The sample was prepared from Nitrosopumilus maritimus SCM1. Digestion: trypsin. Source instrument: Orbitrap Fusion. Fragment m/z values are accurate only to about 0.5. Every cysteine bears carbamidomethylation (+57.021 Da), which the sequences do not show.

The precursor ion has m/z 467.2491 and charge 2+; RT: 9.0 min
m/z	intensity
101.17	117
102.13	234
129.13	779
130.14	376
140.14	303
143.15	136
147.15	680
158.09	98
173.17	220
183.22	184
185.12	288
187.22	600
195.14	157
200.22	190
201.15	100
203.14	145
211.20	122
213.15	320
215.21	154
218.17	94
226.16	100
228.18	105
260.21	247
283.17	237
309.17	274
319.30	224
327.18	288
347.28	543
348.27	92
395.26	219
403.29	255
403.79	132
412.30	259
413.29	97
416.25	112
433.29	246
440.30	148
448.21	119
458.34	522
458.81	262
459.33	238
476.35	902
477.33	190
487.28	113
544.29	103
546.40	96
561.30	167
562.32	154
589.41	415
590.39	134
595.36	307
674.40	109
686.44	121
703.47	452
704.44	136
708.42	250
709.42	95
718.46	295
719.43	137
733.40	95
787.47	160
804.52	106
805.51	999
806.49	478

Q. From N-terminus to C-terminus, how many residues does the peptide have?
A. 8 residues in total.

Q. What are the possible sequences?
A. ETNIESIK - 0.99

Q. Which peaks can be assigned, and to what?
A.
m/z 476.35: y_4
m/z 129.13: y_1-H2O
m/z 147.15: y_1
m/z 347.28: y_3
m/z 703.47: y_6
m/z 589.41: y_5
m/z 213.15: b_2-H2O
m/z 327.18: b_3-H2O
m/z 260.21: y_2
m/z 102.13: a_1
m/z 477.33: y_4+i
m/z 787.47: b_7
m/z 440.30: b_4-H2O
m/z 203.14: a_2
m/z 704.44: y_6+i
m/z 590.39: y_5+i
m/z 686.44: y_6-NH3
m/z 674.40: b_6
m/z 804.52: y_7